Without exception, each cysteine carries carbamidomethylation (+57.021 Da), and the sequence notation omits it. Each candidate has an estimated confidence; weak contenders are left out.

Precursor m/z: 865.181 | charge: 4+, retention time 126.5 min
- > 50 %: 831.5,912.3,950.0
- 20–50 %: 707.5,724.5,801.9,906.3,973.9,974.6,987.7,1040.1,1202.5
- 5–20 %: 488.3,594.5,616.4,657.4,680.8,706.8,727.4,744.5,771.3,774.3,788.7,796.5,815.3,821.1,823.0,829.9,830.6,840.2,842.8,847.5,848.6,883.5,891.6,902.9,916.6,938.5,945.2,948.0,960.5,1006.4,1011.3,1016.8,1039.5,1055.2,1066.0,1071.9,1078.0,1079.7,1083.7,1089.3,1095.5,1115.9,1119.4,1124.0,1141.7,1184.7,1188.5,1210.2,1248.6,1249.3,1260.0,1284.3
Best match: GAANLALISEDPDLMDGIDSQKLQAFQQQNAR [99%]
Modifications: none; Bond coverage: 15 of 31; Protein: Aminopeptidase PepS (pepS, A0A0H3K9D2); Residues: 100-131; Taxon: Staphylococcus aureus; Observed mass: 3456.695 Da; Order not shown by the fragments: G1-L7, S9-E10, P12-L14, D19-L23, Q29-R32
Marked peaks:
488.3	y4
616.4	y5
707.5	b8-NH3
724.5	b8
727.4	y6-NH3
744.5	y6
831.5	y14++
842.8	b17++
891.6	y7
912.3	y24+++
916.6	y16++
950.0	y25+++
973.9	y17++
1039.5	y18++
1184.7	b23++
1202.5	y21++
1248.6	b24++
1260.0	y22++
1284.3	b25++

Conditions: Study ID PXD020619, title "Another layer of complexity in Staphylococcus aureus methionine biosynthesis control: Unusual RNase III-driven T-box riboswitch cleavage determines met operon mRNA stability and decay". The sample was obtained from Staphylococcus aureus subsp. aureus str. Newman. The protease here was trypsin. Peptide fragmentation: CID. Fragment tolerance: 0.5 m/z.